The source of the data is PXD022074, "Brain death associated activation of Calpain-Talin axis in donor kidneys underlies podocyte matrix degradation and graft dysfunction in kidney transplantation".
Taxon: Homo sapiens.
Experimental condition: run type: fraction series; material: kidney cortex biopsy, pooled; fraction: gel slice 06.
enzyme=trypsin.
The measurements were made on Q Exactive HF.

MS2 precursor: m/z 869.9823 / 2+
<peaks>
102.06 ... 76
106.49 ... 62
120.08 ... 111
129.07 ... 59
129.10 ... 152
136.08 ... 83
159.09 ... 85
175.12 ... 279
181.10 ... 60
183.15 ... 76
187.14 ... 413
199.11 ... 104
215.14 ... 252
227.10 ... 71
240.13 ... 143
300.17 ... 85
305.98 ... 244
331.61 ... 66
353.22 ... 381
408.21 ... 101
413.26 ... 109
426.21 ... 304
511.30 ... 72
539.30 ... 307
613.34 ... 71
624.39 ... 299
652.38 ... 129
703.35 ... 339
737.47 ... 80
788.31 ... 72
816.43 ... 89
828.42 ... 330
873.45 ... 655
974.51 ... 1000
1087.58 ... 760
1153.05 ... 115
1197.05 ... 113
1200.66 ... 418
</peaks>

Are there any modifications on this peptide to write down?
Yes, namely cyclisation to pyroglutamate on the N-terminus.

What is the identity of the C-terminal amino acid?
R, that is, arginine.

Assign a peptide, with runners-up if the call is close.
[Gln->pyro-Glu]-QKWLLLTGISAQQNR
Assignment confidence: 99%
Not ruled out: none

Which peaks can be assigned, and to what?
{"159.09": "imm. W", "175.12": "y1", "187.14": "LT-CO internal", "215.14": "LT internal", "240.13": "b2", "408.21": "b3-H2O", "413.26": "WLL internal", "426.21": "b3", "511.30": "a4", "539.30": "b4", "624.39": "a5", "652.38": "b5", "703.35": "y6", "816.43": "y7", "873.45": "y8", "974.51": "y9", "1087.58": "y10", "1200.66": "y11"}

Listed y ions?
y1, y6, y7, y8, y9, y10 and y11.

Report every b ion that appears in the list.
b2, b3, b4 and b5.

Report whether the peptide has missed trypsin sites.
Count: 1. Location: after K2.

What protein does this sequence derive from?
Clathrin heavy chain 1 (CLTC, Q00610), residues 162 to 176.